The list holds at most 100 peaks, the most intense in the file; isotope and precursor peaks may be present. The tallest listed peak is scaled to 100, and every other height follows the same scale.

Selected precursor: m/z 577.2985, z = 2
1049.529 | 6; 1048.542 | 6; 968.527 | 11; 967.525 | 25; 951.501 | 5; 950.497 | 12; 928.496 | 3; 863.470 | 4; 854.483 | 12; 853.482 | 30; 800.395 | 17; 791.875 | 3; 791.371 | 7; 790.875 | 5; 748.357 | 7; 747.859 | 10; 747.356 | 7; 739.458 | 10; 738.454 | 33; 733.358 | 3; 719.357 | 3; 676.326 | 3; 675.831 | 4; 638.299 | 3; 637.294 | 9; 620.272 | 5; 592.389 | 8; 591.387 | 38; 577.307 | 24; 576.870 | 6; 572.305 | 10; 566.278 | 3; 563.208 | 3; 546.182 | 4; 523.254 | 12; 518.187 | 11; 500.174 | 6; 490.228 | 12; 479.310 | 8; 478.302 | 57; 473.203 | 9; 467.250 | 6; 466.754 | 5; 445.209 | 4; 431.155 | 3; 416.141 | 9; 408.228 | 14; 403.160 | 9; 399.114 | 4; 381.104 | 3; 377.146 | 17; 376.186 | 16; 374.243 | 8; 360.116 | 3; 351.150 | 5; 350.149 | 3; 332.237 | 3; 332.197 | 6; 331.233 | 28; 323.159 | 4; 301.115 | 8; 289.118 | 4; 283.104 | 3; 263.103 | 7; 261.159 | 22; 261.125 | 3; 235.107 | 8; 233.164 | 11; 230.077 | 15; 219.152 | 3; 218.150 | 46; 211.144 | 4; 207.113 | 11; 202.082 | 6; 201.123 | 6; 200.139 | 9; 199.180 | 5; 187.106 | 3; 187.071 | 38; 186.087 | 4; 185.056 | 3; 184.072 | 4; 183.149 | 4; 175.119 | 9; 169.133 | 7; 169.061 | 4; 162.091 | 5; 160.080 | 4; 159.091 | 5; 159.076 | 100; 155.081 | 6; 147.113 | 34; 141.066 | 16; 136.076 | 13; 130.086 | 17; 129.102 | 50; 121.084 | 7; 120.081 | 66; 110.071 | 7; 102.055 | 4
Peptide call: DANDFIFIAK 99%
Mods: none | Theoretical neutral mass: 1152.5815 Da | Intensity explained: 71% | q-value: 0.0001 | Protein match: Uncharacterized protein (VC_2499, Q9KP76) | Position in protein: 154-163 | Organism: Vibrio cholerae | Precursor neutral mass: 1152.582 Da | Residues whose order the peaks leave open: D1-A2
Assignments: 120.081 (Imm-F), 121.084 (Imm-F isotope), 129.102 (y1-H2O), 130.086 (y1-NH3), 147.113 (y1), 159.076 (a2), 160.080 (a2 isotope), 169.061 (b2-H2O), 186.087 (int(AN)), 187.071 (b2), 200.139 (y2-H2O), 201.123 (y2-NH3), 202.082 (int(ND-CO)), 218.150 (y2), 219.152 (y2 isotope), 230.077 (int(ND)), 233.164 (int(FI-CO)), 235.107 (int(DF-CO)), 261.159 (int(FI)), 263.103 (int(DF)), 283.104 (b3-H2O), 301.115 (b3), 331.233 (y3), 332.197 (int(FIA)), 332.237 (y3 isotope), 374.243 (int(IFI)), 376.186 (int(DFI)), 377.146 (int(NDF)), 399.114 (b4-NH3), 408.228 (int(FIF)), 416.141 (b4), 478.302 (y4), 490.228 (int(NDFI)), 523.254 (int(DFIF)), 546.182 (b5-NH3), 563.208 (b5), 591.387 (y5), 592.389 (y5 isotope), 738.454 (y6), 739.458 (y6 isotope), 853.482 (y7), 854.483 (y7 isotope), 950.497 (y8-NH3), 951.501 (y8-NH3 isotope), 967.525 (y8), 968.527 (y8 isotope)

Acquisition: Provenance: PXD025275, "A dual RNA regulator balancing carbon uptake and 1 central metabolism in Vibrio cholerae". Sample from Vibrio cholerae O1 biovar El Tor str. N16961. Sample conditions: material: cell lysate immunoprecipitate; genotype: wild type with empty vector control; treatment: anti-FLAG pull-down; medium: LB; time: mid-log phase. Digested with trypsin. The peptide ions were fragmented by HCD; the mass spectrometer was Q Exactive Plus.